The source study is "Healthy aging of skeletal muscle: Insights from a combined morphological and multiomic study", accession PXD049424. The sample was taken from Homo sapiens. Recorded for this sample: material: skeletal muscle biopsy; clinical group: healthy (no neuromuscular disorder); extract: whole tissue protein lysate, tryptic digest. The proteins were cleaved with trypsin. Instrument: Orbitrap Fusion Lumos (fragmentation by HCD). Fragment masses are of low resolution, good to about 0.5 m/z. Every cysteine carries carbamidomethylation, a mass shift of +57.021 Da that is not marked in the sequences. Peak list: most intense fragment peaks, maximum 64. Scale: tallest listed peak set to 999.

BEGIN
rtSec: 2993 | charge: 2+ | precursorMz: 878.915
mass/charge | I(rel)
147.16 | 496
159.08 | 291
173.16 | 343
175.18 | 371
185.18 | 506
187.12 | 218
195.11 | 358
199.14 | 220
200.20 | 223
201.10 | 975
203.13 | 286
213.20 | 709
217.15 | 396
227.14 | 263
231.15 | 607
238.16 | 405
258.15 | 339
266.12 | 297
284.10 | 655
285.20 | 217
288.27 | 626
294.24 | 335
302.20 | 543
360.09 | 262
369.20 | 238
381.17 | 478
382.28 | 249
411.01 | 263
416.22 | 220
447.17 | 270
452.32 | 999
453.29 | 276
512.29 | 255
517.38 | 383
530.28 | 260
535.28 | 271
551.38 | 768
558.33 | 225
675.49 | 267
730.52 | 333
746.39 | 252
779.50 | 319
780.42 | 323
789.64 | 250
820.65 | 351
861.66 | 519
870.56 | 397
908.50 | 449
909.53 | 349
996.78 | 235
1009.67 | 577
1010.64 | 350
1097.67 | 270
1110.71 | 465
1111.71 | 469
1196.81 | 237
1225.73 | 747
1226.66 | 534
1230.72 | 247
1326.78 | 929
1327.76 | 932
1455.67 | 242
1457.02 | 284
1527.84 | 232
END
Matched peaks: 147.16 -> y(1) +K, 294.24 -> y(2) +F, 381.17 -> y(3) +S, 452.32 -> y(4) +A, 551.38 -> y(5) +V, 779.50 -> y(7) +Q[+0.9840]V, 908.50 -> y(8) +E, 1009.67 -> y(9) +T, 1110.71 -> y(10) +T, 1225.73 -> y(11) +D, 1326.78 -> y(12) +T, 1455.67 -> y(13) +E, 231.15 -> b(2) +ET, 302.20 -> b(3) +A, 213.20 -> b(2)-H2O, 284.10 -> b(3)-H2O, 203.13 -> a(2), 453.29 -> y(4) iso1, 1010.64 -> y(9) iso1, 1226.66 -> y(11) iso1, 1327.76 -> y(12) iso1
Top hit: ETAETDTTEQ[+0.9840]VVASFK, fairly high, 95%
Elemental formula: C74H117N17O32; Cleavages seen: 13 of 15; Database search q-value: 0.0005